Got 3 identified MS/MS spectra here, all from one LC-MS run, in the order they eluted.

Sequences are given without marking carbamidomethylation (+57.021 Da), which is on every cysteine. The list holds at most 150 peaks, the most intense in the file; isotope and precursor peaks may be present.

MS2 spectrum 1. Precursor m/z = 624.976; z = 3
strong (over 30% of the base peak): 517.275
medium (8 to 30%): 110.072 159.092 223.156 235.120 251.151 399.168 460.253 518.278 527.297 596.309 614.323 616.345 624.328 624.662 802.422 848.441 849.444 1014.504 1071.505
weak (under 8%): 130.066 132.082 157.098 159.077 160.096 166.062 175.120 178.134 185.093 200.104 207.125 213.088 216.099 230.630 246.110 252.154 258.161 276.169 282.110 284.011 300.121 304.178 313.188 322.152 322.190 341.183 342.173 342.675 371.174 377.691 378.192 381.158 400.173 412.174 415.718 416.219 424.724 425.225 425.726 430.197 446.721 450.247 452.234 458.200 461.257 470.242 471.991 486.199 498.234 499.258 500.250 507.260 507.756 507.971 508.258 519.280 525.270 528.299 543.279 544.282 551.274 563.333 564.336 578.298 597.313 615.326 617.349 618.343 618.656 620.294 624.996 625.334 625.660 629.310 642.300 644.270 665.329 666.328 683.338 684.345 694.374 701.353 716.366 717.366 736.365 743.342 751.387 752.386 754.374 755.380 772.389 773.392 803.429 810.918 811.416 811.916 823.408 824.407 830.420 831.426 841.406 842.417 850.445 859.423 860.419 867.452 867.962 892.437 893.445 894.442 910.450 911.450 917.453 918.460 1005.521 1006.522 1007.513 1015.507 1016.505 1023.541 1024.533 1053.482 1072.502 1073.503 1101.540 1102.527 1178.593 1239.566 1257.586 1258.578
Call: PSSGTLASASPDWVGPSTR
Match probability: 0.99
Calculated mass: 1871.9014 Da
Peak annotations: 157.10: a_2; 159.08: internal GT; 159.09: Imm-W; 160.10: Imm-W iso1; 175.12: y_1; 185.09: b_2; 213.09: internal PD; 230.63: y_4²⁺; 246.11: internal SGT; 258.16: y_2-H2O; 276.17: y_2; 282.11: internal SPD-H2O; 300.12: internal SPD; 341.18: internal VGPS; 399.17: internal PDW; 400.17: internal PDW iso1; 430.20: b_5; 460.25: y_4; 461.26: y_4 iso1; 486.20: internal SPDW; 498.23: internal PDWV; 500.25: y_5-NH3; 507.76: y_9²⁺; 508.26: y_9²⁺ iso1; 517.28: y_5; 518.28: y_5 iso1; 519.28: y_5 iso2; 525.27: b_6-H2O; 543.28: b_6; 544.28: b_6 iso1; 551.27: y_10²⁺; 596.31: b_7-H2O; 597.31: b_7-H2O iso1; 614.32: b_7; 615.33: b_7 iso1; 616.35: y_6; 617.35: y_6 iso1; 683.34: b_8-H2O; 684.35: b_8-H2O iso1; 701.35: b_8; 754.37: b_9-H2O; 755.38: b_9-H2O iso1; 772.39: b_9; 773.39: b_9 iso1; 802.42: y_7; 803.43: y_7 iso1; 831.43: a_10; 841.41: b_10-H2O; 842.42: b_10-H2O iso1; 859.42: b_10; 860.42: b_10 iso1; 917.45: y_8; 918.46: y_8 iso1; 1014.50: y_9; 1015.51: y_9 iso1; 1016.51: y_9 iso2; 1053.48: b_12-H2O; 1071.51: b_12; 1072.50: b_12 iso1; 1073.50: b_12 iso2; 1101.54: y_10; 1239.57: b_13-H2O; 1257.59: b_13

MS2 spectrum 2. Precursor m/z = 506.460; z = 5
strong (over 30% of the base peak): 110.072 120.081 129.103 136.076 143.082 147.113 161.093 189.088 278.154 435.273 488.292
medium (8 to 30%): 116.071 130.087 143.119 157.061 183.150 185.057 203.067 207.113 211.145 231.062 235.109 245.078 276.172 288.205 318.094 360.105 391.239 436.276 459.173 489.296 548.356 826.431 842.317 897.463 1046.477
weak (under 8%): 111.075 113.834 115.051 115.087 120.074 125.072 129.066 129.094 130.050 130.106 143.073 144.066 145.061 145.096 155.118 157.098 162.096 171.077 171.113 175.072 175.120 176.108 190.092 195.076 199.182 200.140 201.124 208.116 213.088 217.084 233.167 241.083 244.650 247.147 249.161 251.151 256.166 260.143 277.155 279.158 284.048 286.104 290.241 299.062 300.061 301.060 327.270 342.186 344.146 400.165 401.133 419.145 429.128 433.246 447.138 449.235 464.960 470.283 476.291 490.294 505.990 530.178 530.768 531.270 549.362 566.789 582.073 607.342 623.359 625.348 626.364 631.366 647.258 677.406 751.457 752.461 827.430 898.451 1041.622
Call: TSDDEVFKYLAKAYASNHPIMK
Match probability: 0.90
Calculated mass: 2527.2417 Da
Peak annotations: 110.07: Imm-H; 111.08: Imm-H iso1; 120.08: Imm-F; 129.10: y_1-H2O; 130.09: y_1-NH3; 130.11: y_1-H2O iso1; 136.08: Imm-Y; 147.11: y_1; 161.09: a_2; 162.10: a_2 iso1; 171.08: b_2-H2O; 175.07: internal SD-CO; 183.15: internal PI-CO; 185.06: internal SD-H2O; 189.09: b_2; 190.09: b_2 iso1; 200.14: internal AK; 203.07: internal SD; 207.11: internal AY-CO; 208.12: internal AY-CO iso1; 211.15: internal PI; 217.08: internal DE-CO; 231.06: internal DD; 235.11: internal AY; 244.65: y_4²⁺; 245.08: internal DE; 247.15: internal VF; 249.16: internal YL-CO; 260.14: y_2-H2O; 276.17: internal FK; 277.16: internal YL; 278.15: y_2; 279.16: y_2 iso1; 286.10: b_3-H2O; 318.09: internal SDD; 342.19: internal PIM; 344.15: internal DEV; 360.11: internal DDE; 391.24: y_3; 401.13: b_4-H2O; 419.15: b_4; 447.14: internal SDDE; 449.24: y_8²⁺; 459.17: internal DDEV; 470.28: y_4-H2O; 476.29: internal KYLA; 488.29: y_4; 489.30: y_4 iso1; 530.18: b_5-H2O; 530.77: y_9²⁺; 531.27: y_9²⁺ iso1; 625.35: y_5; 647.26: b_6; 826.43: y_7; 827.43: y_7 iso1; 897.46: y_8

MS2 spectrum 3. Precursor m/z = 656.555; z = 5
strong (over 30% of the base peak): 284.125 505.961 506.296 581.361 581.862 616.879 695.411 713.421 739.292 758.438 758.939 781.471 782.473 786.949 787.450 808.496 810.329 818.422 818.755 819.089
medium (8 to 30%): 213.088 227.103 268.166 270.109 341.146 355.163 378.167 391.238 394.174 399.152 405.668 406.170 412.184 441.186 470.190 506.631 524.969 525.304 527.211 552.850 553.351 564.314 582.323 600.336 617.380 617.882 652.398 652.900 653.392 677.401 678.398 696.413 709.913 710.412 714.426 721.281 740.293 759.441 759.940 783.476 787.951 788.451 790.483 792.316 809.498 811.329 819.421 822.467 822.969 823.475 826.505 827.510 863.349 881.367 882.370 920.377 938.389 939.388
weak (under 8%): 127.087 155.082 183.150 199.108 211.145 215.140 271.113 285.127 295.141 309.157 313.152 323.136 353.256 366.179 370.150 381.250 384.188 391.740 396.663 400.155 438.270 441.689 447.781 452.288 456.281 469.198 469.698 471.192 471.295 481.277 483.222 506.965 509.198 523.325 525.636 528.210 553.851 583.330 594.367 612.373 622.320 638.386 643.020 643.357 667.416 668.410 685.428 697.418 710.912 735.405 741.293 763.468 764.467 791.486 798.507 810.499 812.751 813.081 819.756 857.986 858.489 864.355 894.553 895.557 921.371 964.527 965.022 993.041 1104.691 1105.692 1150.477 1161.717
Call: LTAGLGSLIPEGDAGPDAAGPDAAGPLLPGRPQVK
Match probability: 0.99
Calculated mass: 3277.7307 Da
Peak annotations: 127.09: internal GP-CO; 155.08: internal GP; 183.15: internal IP-CO; 199.11: internal PE-CO; 211.15: internal IP; 213.09: internal PD; 215.14: b_2; 227.10: internal PE; 268.17: b_3-H2O; 270.11: internal GPD; 271.11: internal GPD iso1; 284.13: internal PEG; 285.13: internal PEG iso1; 341.15: internal DAGP; 355.16: internal PDAA; 381.25: internal GPLL; 391.24: y_7²⁺; 391.74: y_7²⁺ iso1; 399.15: internal PEGD; 400.16: internal PEGD iso1; 412.18: internal PDAAG; 438.27: b_5-H2O; 447.78: y_8²⁺; 456.28: b_5; 470.19: internal PEGDA; 471.19: internal PEGDA iso1; 471.30: y_4; 505.96: y_15³⁺; 506.30: y_15³⁺ iso1; 506.63: y_15³⁺ iso2; 506.97: y_15³⁺ iso3; 524.97: y_16³⁺; 525.30: y_16³⁺ iso1; 525.64: y_16³⁺ iso2; 527.21: internal PEGDAG; 528.21: internal PEGDAG iso1; 552.85: y_10²⁺; 553.35: y_10²⁺ iso1; 553.85: y_10²⁺ iso2; 581.36: y_11²⁺; 581.86: y_11²⁺ iso1; 582.32: b_7-H2O; 583.33: b_7-H2O iso1; 600.34: b_7; 616.88: y_12²⁺; 617.38: y_12²⁺ iso1; 617.88: y_12²⁺ iso2; 643.02: y_20³⁺; 643.36: y_20³⁺ iso1; 652.40: y_13²⁺; 652.90: y_13²⁺ iso1; 685.43: a_8; 695.41: b_8-H2O; 696.41: b_8-H2O iso1; 697.42: b_8-H2O iso2; 709.91: y_14²⁺; 710.41: y_14²⁺ iso1; 710.91: y_14²⁺ iso2; 713.42: b_8; 714.43: b_8 iso1; 758.44: y_15²⁺; 758.94: y_15²⁺ iso1; 759.44: y_15²⁺ iso2; 759.94: y_15²⁺ iso3; 781.47: y_7; 782.47: y_7 iso1; 783.48: y_7 iso2; 786.95: y_16²⁺; 787.45: y_16²⁺ iso1; 787.95: y_16²⁺ iso2; 788.45: y_16²⁺ iso3; 798.51: a_9; 808.50: b_9-H2O; 809.50: b_9-H2O iso1; 810.50: b_9-H2O iso2; 818.42: y_26³⁺; 818.76: y_26³⁺ iso1; 819.09: y_26³⁺ iso2; 819.42: y_26³⁺ iso3; 822.47: y_17²⁺; 822.97: y_17²⁺ iso1; 823.48: y_17²⁺ iso2; 826.51: b_9; 827.51: b_9 iso1; 857.99: y_18²⁺; 858.49: y_18²⁺ iso1; 894.55: y_8; 895.56: y_8 iso1; 1104.69: y_10; 1105.69: y_10 iso1; 1161.72: y_11

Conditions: The sample under study is from Homo sapiens. The digestion used trypsin. The experiment used HCD for fragmentation.